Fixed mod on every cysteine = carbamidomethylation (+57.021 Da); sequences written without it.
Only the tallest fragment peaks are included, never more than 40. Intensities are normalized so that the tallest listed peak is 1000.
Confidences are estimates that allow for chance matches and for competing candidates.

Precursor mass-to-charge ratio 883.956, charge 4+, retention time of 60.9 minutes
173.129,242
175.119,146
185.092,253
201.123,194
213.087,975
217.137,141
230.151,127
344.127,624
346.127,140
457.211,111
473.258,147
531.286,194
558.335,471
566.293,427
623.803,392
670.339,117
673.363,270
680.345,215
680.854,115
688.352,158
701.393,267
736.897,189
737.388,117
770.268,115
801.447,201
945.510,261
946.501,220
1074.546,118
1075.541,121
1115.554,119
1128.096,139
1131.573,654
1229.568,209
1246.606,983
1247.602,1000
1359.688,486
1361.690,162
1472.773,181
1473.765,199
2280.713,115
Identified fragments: 173.129 is a2 | 175.119 is y1 | 185.092 is int PD-CO | 201.123 is b2 | 213.087 is int PD | 230.151 is int TK | 344.127 is int PDM | 346.127 is int EDT | 457.211 is int PDML | 473.258 is y9++ | 558.335 is y5 | 566.293 is y11++ | 623.803 is y12++ | 673.363 is y6 | 680.345 is y13++ | 945.510 is y9 | 1074.546 is y10 | 1075.541 is y10 M+1 | 1128.096 is y21-H2O++ | 1131.573 is y11 | 1229.568 is y12-NH3 | 1246.606 is y12 | 1247.602 is y12 M+1 | 1359.688 is y13 | 1472.773 is y14 | 1473.765 is y14 M+1
Potential peptides:
- VTPDMLGSTGSITITKEDTIILN(deam)GEGSKDAIAQR (confidence 0.90)
PTMs: deamidation on N23 | Intensity explained: 80% | From protein: Heat shock protein 60 (MMYC01_201385, A0A175WCI9) | Location: 338-371 | Order taken from the database: V1-T2, P3-I20, G26-K28, A30-Q33

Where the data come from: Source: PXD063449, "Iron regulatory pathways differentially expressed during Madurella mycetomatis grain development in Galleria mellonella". Sample from Madurella mycetomatis. Sample details: strain: MM55; material: mycelia; treatment: iron limitation; time: 7 days; medium: iron-deplete yeast nitrogen base with glucose and glutamine, pH 6.5; extract: SDS lysate, FASP tryptic digest. Proteins were subjected to digestion with trypsin. Instrument used: Q Exactive. Fragmentation used: HCD.